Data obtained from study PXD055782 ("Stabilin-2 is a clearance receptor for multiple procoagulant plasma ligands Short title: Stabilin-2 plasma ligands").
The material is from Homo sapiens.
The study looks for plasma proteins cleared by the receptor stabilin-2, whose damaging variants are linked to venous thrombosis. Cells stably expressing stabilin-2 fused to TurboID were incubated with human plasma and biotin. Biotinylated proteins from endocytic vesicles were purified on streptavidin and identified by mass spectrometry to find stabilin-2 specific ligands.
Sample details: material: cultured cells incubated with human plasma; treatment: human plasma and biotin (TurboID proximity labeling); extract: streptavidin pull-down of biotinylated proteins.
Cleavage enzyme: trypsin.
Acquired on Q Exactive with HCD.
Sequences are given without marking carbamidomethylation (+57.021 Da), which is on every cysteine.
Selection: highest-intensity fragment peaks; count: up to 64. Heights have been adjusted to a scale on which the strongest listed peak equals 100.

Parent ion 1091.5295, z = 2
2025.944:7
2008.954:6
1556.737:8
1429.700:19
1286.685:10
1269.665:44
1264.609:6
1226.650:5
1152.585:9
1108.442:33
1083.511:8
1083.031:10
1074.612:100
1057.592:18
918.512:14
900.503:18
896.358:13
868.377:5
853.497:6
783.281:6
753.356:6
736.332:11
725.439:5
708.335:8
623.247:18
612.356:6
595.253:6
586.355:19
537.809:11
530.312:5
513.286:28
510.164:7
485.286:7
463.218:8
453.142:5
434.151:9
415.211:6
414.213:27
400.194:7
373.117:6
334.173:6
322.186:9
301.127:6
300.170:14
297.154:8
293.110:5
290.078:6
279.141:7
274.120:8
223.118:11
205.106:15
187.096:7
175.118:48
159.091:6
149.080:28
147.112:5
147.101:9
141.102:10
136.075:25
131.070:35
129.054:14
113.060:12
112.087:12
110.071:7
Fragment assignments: R-17 immonium = 112.087, Y immonium = 136.075, y1 = 175.118, internal CL = 274.120, internal EC = 290.078, internal YE = 293.110, b3 = 334.173, internal CPD = 373.117, internal CLC = 434.151, internal YEC = 453.142, b4 = 463.218, internal GYEC = 510.164, y4-17 = 513.286, y4 = 530.312, y9^2 = 537.809, a5 = 595.253, y5-17 = 612.356, b5 = 623.247, a6 = 708.335, y6-17 = 725.439, b6 = 736.332, y7-17 = 853.497, b7 = 896.358, y9-17 = 1057.592, y9 = 1074.612, b9 = 1108.442, y11-17 = 1269.665, y11 = 1286.685, y12-17 = 1429.700
Sequences that fit:
1. IGYECLCPDGFQLVAQRR, probability 90%
PTMs: only the fixed ones
Molecular formula: C94H148N28O28S2
Calculated mass: 2181.0459 Da
Precursor error: -0.7 ppm
Matched intensity: 56%
Bond coverage: 8 of 17
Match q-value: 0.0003
Residues the ladder does not order: I1-Y3, P8-D9, G10-V14, A15-R17